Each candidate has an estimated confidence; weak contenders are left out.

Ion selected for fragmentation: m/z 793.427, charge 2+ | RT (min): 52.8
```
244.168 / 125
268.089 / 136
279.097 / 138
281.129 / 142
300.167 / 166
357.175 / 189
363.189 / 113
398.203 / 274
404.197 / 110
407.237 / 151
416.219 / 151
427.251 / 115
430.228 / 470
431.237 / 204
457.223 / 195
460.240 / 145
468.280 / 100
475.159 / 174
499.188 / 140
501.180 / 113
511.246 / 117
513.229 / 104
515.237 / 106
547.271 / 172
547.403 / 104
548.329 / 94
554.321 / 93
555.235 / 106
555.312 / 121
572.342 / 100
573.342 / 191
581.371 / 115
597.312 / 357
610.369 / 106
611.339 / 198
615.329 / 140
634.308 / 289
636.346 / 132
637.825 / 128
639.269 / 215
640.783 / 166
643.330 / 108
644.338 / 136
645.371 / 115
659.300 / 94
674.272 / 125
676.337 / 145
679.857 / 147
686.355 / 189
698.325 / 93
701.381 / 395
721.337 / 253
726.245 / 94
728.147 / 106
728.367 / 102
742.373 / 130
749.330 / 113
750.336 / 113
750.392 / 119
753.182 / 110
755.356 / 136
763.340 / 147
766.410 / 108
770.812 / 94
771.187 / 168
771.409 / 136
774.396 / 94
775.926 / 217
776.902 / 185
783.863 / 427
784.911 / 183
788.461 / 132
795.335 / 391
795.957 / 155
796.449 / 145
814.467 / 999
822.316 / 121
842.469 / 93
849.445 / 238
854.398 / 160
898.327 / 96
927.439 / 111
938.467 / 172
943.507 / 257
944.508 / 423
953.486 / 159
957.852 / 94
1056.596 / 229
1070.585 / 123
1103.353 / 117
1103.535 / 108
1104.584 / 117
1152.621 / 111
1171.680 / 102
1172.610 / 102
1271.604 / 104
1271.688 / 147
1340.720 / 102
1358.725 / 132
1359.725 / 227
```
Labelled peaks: 357.18 [internal-NIE], 398.20 [b4-H2O], 416.22 [b4], 430.23 [y4], 513.23 [b5-NH3], 636.35 [y12^2+], 643.33 [b6], 679.86 [y13^2+], 701.38 [y7], 728.37 [y14-NH3^2+], 755.36 [b7-NH3], 784.91 [parent-NH3^2+], 796.45 [y8-H2O], 814.47 [y8], 943.51 [y9], 1056.60 [y10], 1152.62 [y11-H2O], 1271.69 [y12], 1340.72 [y13-H2O], 1358.73 [y13]
Proposed peptide: LNSTNIELATVEPGK
Confidence in the match: high, 98%
Competing matches: -
PTMs: none; Calculated monoisotopic mass: 1584.8359 Da; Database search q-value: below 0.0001; Measured neutral mass: 1584.839 Da; Stretches of unproven order: L1-N2, A9-V11, E12-K15

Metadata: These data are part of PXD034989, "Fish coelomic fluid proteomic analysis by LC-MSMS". The proteins underwent trypsin digestion. Instrument used: timsTOF Pro.